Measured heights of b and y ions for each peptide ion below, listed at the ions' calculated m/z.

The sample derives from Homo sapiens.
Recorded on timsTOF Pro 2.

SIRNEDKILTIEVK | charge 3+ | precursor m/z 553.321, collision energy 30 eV
357.224 726 b3
585.828 999 b10(2+)
589.356 954 y5
600.310 598 b5
642.370 560 b11(2+)
702.440 462 y6
715.337 575 b6
815.524 340 y7
843.432 310 b7
1069.600 333 b9

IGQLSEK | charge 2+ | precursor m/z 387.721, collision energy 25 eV
276.155 228 y2
299.171 226 b3
363.187 520 y3
476.271 207 y4
604.330 87 y5
628.330 94 b6
661.352 999 y6

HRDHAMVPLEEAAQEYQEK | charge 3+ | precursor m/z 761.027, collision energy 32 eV
273.630 68 b4(2+)
309.149 282 b5(2+)
374.669 195 b6(2+)
404.214 72 y3
409.194 80 b3
412.693 252 y6(2+)
424.203 632 b7(2+)
448.211 120 y7(2+)
472.730 184 b8(2+)
529.272 202 b9(2+)
546.253 142 b4
567.277 277 y4
593.793 476 b10(2+)
612.773 84 y10(2+)
617.290 132 b5
658.314 399 b11(2+)
669.315 188 y11(2+)
693.833 455 b12(2+)
696.320 135 y5
717.841 555 y12(2+)
729.351 370 b13(2+)
748.331 33 b6
767.375 110 y13(2+)
793.381 263 b14(2+)
824.378 121 y6
847.399 999 b7
857.902 120 b15(2+)
868.414 102 y15(2+)
895.416 296 y7
939.434 118 b16(2+)
966.453 165 y8
1003.463 14 b17(2+)
1057.536 80 b9
1067.984 17 b18(2+)
1095.495 90 y9
1186.579 43 b10
1224.538 203 y10
1337.622 76 y11
1434.675 134 y12

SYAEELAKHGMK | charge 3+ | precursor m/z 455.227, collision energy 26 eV
322.140 421 b3
457.250 999 y8(2+)
472.234 598 y4
521.771 877 y9(2+)
557.290 517 y10(2+)
600.329 748 y5
638.821 795 y11(2+)
671.366 720 y6
784.450 652 y7
913.492 333 y8

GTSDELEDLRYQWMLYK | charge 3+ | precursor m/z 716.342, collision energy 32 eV
310.176 513 y2
361.135 500 b4
423.260 398 y3
554.301 378 y4
594.305 722 y8(2+)
650.847 999 y9(2+)
704.323 810 b12(2+)
708.361 446 y10(2+)
732.305 371 b7
740.380 466 y5
772.882 405 y11(2+)
829.424 904 y12(2+)
847.332 175 b8
868.439 162 y6
893.945 371 y13(2+)
951.459 648 y14(2+)
994.975 729 y15(2+)
1116.517 216 b10

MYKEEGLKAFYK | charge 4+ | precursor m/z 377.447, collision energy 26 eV
264.644 999 y4(2+)
310.176 818 y2
341.149 391 b5(2+)
426.202 376 b7(2+)
457.245 391 y3
528.282 956 y4
542.787 355 y9(2+)
599.302 413 b10(2+)
656.377 753 y5
738.313 456 b6
769.461 391 y6
826.482 673 y7
955.525 456 y8
1084.567 174 y9

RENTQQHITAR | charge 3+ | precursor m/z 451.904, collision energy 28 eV
286.151 467 b2
299.177 575 y5(2+)
315.154 634 b5(2+)
347.204 392 y3
400.194 156 b3
460.288 999 y4
501.242 231 b4
597.347 569 y5
599.302 430 y10(2+)
629.300 467 b5
725.405 548 y6
757.359 301 b6
853.464 140 y7
1197.597 204 y10

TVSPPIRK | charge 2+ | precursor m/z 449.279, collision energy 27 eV
416.298 126 y3
513.351 654 y4
610.404 754 y5
697.436 999 y6
796.504 136 y7

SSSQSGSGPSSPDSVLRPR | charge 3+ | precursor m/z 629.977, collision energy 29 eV
262.103 79 b3
272.172 89 y2
364.232 272 y6(2+)
390.162 149 b4
428.273 60 y3
470.272 269 y8(2+)
477.194 144 b5
513.788 153 y9(2+)
534.215 182 b6
557.304 164 y10(2+)
605.831 436 y11(2+)
621.247 50 b7
634.341 450 y12(2+)
640.425 86 y5
677.857 248 y13(2+)
678.269 101 b8
706.368 687 y14(2+)
727.457 263 y6
749.884 999 y15(2+)
813.913 154 y16(2+)
842.484 78 y7
857.406 103 b18(2+)
857.429 81 y17(2+)
862.354 96 b10
900.945 58 y18(2+)
939.537 65 y8
1113.601 58 y10
1210.654 53 y11